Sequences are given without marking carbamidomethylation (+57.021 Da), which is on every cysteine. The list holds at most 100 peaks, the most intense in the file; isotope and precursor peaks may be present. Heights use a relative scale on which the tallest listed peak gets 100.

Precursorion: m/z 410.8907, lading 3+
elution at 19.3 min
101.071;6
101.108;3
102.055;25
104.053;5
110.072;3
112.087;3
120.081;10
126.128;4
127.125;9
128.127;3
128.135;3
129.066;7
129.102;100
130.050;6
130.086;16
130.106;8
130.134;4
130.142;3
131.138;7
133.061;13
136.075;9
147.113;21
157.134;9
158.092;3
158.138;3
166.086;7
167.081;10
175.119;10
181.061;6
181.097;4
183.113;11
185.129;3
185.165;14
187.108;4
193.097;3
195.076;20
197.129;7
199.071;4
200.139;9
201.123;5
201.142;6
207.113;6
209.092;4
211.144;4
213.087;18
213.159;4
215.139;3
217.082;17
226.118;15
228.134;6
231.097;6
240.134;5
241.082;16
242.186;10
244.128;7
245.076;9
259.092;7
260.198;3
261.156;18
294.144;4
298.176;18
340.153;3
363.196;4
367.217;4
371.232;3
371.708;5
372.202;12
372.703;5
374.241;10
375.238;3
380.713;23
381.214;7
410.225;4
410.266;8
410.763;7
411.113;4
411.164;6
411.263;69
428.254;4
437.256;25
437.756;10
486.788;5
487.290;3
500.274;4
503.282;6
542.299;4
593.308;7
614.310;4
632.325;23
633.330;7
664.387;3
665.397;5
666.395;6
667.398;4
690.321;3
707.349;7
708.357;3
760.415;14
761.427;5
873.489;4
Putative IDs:
  EEVLKEEINK | 99%
Share of listed intensity explained: 44% | Bond coverage: 8 of 9 | Neutral mass: 1229.650 Da | Residues whose order the peaks leave open: none
Peak identities: 101.11 (imm(K)), 102.06 (a1), 129.10 (y1-H2O), 130.09 (y1-NH3), 130.11 (y1-H2O isotope), 147.11 (y1), 231.10 (a2), 241.08 (b2-H2O), 244.13 (y2-NH3), 259.09 (b2), 261.16 (y2), 340.15 (b3-H2O), 371.23 (int LKE), 371.71 (y6-H2O²⁺), 372.20 (y6-NH3²⁺), 372.70 (y6-NH3²⁺ isotope), 374.24 (y3), 380.71 (y6²⁺), 381.21 (y6²⁺ isotope), 428.25 (y7-H2O²⁺), 437.26 (y7²⁺), 437.76 (y7²⁺ isotope), 486.79 (y8²⁺), 487.29 (y8²⁺ isotope), 500.27 (int LKEE), 503.28 (y4), 614.31 (y5-H2O), 632.33 (y5), 633.33 (y5 isotope), 760.42 (y6)

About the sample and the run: Proteins were cut into peptides with trypsin. Fragment spectra were generated by HCD and measured on Q Exactive HF.